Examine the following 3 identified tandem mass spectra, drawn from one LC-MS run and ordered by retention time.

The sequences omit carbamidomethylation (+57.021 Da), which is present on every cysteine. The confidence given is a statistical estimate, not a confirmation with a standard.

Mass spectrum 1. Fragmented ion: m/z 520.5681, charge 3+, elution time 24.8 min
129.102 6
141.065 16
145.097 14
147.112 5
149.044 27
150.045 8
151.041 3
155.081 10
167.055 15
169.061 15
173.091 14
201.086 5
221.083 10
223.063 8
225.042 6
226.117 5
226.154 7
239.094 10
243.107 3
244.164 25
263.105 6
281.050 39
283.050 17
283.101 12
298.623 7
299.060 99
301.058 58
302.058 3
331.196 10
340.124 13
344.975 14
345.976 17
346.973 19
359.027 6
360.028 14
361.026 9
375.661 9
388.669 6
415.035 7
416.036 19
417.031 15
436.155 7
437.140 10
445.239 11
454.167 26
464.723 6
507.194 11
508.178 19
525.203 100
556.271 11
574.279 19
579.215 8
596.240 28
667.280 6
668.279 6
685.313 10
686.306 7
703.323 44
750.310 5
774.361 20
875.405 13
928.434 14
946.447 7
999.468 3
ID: (ac)-SGNGNAAATAEENSPK
Reliability: 99%
Competing matches: none
Molecular formula: C61H98N20O28
Calculated mass: 1558.6859 Da
Protein match: Porphobilinogen deaminase (HMBS, P08397)
Order not shown by the fragments: S1-A7
What each peak is:
129.102 6 y1-H2O
141.065 16 n/a
145.097 14 internal AT-CO
147.112 5 y1
149.044 27 n/a
150.045 8 n/a
151.041 3 n/a
155.081 10 internal AT-H2O
167.055 15 n/a
169.061 15 b2-H2O
173.091 14 internal AT
201.086 5 internal AE
221.083 10 n/a
223.063 8 n/a
225.042 6 n/a
226.117 5 n/a
226.154 7 y2-H2O
239.094 10 n/a
243.107 3 internal GNA
244.164 25 y2
263.105 6 n/a
281.050 39 n/a
283.050 17 n/a
283.101 12 b3-H2O
298.623 7 n/a
299.060 99 n/a
301.058 58 n/a
302.058 3 n/a
331.196 10 y3
340.124 13 b4-H2O
344.975 14 n/a
345.976 17 n/a
346.973 19 n/a
359.027 6 n/a
360.028 14 n/a
361.026 9 n/a
375.661 9 n/a
388.669 6 n/a
415.035 7 n/a
416.036 19 n/a
417.031 15 n/a
436.155 7 n/a
437.140 10 n/a
445.239 11 y4
454.167 26 b5-H2O
464.723 6 y9-H2O^2+
507.194 11 n/a
508.178 19 n/a
525.203 100 b6-H2O
556.271 11 y5-H2O
574.279 19 y5
579.215 8 n/a
596.240 28 b7-H2O
667.280 6 b8-H2O
668.279 6 n/a
685.313 10 y6-H2O
686.306 7 n/a
703.323 44 y6
750.310 5 n/a
774.361 20 y7
875.405 13 y8
928.434 14 y9-H2O
946.447 7 y9
999.468 3 y10-H2O

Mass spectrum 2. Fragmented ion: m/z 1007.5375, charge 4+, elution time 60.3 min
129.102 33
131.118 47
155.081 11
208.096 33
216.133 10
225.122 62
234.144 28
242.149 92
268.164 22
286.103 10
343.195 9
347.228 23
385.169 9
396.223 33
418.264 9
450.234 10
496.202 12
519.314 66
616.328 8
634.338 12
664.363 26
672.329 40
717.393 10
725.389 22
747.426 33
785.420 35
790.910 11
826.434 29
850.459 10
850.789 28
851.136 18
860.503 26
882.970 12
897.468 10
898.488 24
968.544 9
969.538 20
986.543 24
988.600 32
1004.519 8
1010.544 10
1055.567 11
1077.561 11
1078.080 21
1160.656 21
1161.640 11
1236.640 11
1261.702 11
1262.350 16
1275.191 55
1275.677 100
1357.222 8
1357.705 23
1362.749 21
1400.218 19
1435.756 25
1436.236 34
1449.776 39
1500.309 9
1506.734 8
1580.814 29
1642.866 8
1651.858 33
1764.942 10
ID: IQTDSVVATLKASYPGLQFEIIAMSTTGDKILDTALSK via the M+1 peak
Reliability: 90%
Competing matches: none
Molecular formula: C179H297N43O59S
Calculated mass: 4025.1283 Da
Protein match: Porphobilinogen deaminase (HMBS, P08397)
Order not shown by the fragments: I1-Q2, D4-K11, S13-Y14, P15-Q18, E20-I21, G28-D29, S37-K38
What each peak is:
129.102 33 y1-H2O
131.118 47 n/a
155.081 11 internal PG
208.096 33 n/a
216.133 10 y2-H2O
225.122 62 b2-NH3
234.144 28 y2
242.149 92 b2
268.164 22 internal PGL
286.103 10 n/a
343.195 9 b3
347.228 23 y3
385.169 9 n/a
396.223 33 internal PGLQ
418.264 9 y4
450.234 10 internal KASY
496.202 12 n/a
519.314 66 y5
616.328 8 y6-H2O
634.338 12 y6
664.363 26 n/a
672.329 40 internal PGLQFE
717.393 10 n/a
725.389 22 y14^2+
747.426 33 y7
785.420 35 n/a
790.910 11 y15^2+
826.434 29 y16^2+
850.459 10 y24^3+
850.789 28 y24^3+ iso1
851.136 18 n/a
860.503 26 y8
882.970 12 y17^2+
897.468 10 b9-H2O
898.488 24 n/a
968.544 9 n/a
969.538 20 n/a
986.543 24 n/a
988.600 32 y9
1004.519 8 n/a
1010.544 10 b19^2+
1055.567 11 n/a
1077.561 11 y20^2+
1078.080 21 n/a
1160.656 21 y11
1161.640 11 n/a
1236.640 11 n/a
1261.702 11 y12
1262.350 16 y36^3+
1275.191 55 y24^2+
1275.677 100 n/a
1357.222 8 n/a
1357.705 23 n/a
1362.749 21 y13
1400.218 19 y26^2+
1435.756 25 y27^2+
1436.236 34 n/a
1449.776 39 y14
1500.309 9 n/a
1506.734 8 n/a
1580.814 29 y15
1642.866 8 n/a
1651.858 33 y16
1764.942 10 y17

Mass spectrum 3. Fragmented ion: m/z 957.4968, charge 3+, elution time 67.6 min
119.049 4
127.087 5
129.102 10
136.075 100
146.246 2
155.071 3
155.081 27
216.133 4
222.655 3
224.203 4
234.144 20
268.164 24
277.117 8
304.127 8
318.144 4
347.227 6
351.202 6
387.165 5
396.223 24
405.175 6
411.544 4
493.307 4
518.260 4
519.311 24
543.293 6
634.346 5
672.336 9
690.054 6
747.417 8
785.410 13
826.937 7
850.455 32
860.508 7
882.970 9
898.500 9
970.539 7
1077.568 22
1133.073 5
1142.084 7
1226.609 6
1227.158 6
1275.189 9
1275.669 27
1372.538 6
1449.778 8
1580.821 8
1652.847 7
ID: ASYPGLQFEIIAMSTTGDKILDTALSK
Reliability: 90%
Competing matches: none
Molecular formula: C128H208N30O42S
Calculated mass: 2869.4783 Da
Protein match: Porphobilinogen deaminase (HMBS, P08397)
Order not shown by the fragments: A1-Y3, P4-Q7, F8-I10, I11-A12, S14-K19, T23-A24, S26-K27
What each peak is:
119.049 4 n/a
127.087 5 internal PG-CO
129.102 10 y1-H2O
136.075 100 imm(Y)
146.246 2 n/a
155.071 3 n/a
155.081 27 internal PG
216.133 4 y2-H2O
222.655 3 n/a
224.203 4 n/a
234.144 20 y2
268.164 24 internal PGL
277.117 8 internal FE
304.127 8 b3-H2O
318.144 4 internal YPG
347.227 6 y3
351.202 6 n/a
387.165 5 internal QFE-H2O
396.223 24 internal PGLQ
405.175 6 internal QFE
411.544 4 n/a
493.307 4 n/a
518.260 4 internal LQFE
519.311 24 y5
543.293 6 internal PGLQF
634.346 5 y6
672.336 9 internal PGLQFE
690.054 6 n/a
747.417 8 y7
785.410 13 n/a
826.937 7 n/a
850.455 32 y24^3+
860.508 7 y8
882.970 9 y17^2+
898.500 9 n/a
970.539 7 n/a
1077.568 22 y20^2+
1133.073 5 y21-NH3^2+
1142.084 7 n/a
1226.609 6 n/a
1227.158 6 n/a
1275.189 9 y24^2+
1275.669 27 n/a
1372.538 6 n/a
1449.778 8 y14
1580.821 8 y15
1652.847 7 n/a

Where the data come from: The sample originates from Homo sapiens. The peptides come from proteins digested with trypsin. Dissociation method: HCD.